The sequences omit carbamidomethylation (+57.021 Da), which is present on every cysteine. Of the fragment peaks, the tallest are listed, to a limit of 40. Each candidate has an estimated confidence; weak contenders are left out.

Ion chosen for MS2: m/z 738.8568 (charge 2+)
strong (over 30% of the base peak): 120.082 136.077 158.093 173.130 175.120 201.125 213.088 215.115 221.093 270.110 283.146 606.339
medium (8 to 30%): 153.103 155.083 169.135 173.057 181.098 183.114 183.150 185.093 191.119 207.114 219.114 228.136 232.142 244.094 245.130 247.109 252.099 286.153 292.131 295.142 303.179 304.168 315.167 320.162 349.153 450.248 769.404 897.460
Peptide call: FYGPDGAYGVFAGR, 99%
Mods: none
Elemental formula: C70H93N17O19
Theoretical neutral mass: 1475.6834 Da
Mass error: +10.6 ppm
Matched intensity: 75%
Cleavages seen: 7 of 13
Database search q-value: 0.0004
From protein: Membrane-associated progesterone receptor component (MGAL_10B000244, A0A8B6CVA6)
Protein positions: 100-113
Organism: Mytilus galloprovincialis
Observed mass: 1475.699 Da
Annotated peaks: y1 at 175.120; y2 at 232.142; y3 at 303.179; y4 at 450.248; y6 at 606.339; y7 at 769.404; y9 at 897.460; y1-NH3 at 158.093; y2-NH3 at 215.115; y3-NH3 at 286.153; a2 at 283.146; internal GP at 155.083; internal DG at 173.057; internal PD-CO at 185.093; internal FA-CO at 191.119; internal PD at 213.088; internal FA at 219.114; internal YG at 221.093; internal DGA at 244.094; internal GPD at 270.110; internal GAY at 292.131; internal GVF at 304.168; internal YGV at 320.162; internal GAYG at 349.153; F immonium at 120.082; Y immonium at 136.077

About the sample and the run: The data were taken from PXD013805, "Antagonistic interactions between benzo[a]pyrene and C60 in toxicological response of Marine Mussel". The sample is from Mytilus galloprovincialis. Sample conditions: material: digestive gland. Cleaved with trypsin. These spectra were measured on LTQ Orbitrap Velos.